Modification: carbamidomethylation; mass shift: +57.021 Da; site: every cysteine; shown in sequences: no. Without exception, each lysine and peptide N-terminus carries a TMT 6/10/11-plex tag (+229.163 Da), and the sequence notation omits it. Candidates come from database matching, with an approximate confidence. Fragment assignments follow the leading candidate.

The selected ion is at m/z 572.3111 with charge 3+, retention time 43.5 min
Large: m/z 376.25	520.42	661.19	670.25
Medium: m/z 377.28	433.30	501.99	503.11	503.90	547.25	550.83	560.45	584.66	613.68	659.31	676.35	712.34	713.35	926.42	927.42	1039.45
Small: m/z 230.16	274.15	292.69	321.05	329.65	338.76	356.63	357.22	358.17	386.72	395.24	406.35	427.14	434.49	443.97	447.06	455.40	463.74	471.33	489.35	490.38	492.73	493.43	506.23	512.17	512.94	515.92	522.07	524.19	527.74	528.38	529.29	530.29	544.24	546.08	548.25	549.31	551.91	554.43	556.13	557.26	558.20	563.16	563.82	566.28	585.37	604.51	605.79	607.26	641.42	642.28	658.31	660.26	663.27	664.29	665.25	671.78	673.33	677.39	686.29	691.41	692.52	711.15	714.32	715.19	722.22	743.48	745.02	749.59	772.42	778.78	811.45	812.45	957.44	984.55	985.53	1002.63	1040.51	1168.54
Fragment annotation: y1 = 376.25 | y5 2+ = 395.24 | y2 = 433.30 | y2 M+1 = 434.49 | b6 2+ = 463.74 | b7 2+ = 520.42 | y3-H2O = 529.29 | y3-NH3 = 530.29 | y3 = 547.25 | y3 M+1 = 548.25 | precursor-H2O 3+ = 566.28 | b8 2+ = 584.66 | b3 = 607.26 | y4-H2O = 658.31 | y4-NH3 = 659.31 | y4-NH3 M+1 = 660.26 | b4 = 664.29 | b4 M+1 = 665.25 | b10 2+ or y10 2+ = 670.25 | y4 = 676.35 | y4 M+1 = 677.39 | b5 = 811.45 | b5 M+1 = 812.45 | b6 = 926.42 | b6 M+1 = 927.42 | b7 = 1039.45 | b7 M+1 = 1040.51 | b8 = 1168.54
Interpretation: FTEGFDIENGK
Est. probability: 0.99
Lower-ranked matches: none close
Chemical formula: C72[13C]8H121N15[15N]2O24 | Calculated monoisotopic mass: 1713.8979 Da | Precursor error: +7.9 ppm | Bond coverage: 8 of 10 | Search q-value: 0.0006 | Source protein: Glycerophosphodiester phosphodiesterase, periplasmic (glpQ, P09394) | Position in protein: 117-127 | Residues whose order the peaks leave open: F1-E3

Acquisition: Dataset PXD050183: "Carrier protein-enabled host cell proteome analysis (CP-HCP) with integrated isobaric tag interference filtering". This sample is of Escherichia coli origin. Experimental condition: strain: DH5-alpha; material: cell lysate digest; medium: LB broth. Protein digestion was performed with trypsin. For these measurements the instrument was Orbitrap Fusion and fragmentation was done by CID. Fragment tolerance: 0.5 m/z.